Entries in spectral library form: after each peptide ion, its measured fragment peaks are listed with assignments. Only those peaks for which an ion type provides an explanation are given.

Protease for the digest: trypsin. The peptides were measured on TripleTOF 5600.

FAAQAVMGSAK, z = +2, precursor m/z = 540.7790
> 120.08 <100> [imm F]
> 191.12 <85> [a2]
> 200.10 <28> [internal AQ]
> 218.15 <28> [y2]
> 219.11 <92> [b2]
> 305.18 <30> [y3]
> 344.19 <21> [y4-H2O]
> 362.21 <92> [y4]
> 493.25 <21> [y5]
> 592.32 <93> [y6]
> 773.41 <21> [y8-H2O]
> 862.43 <21> [y9]
> 933.48 <35> [y10]
Certainty: 99%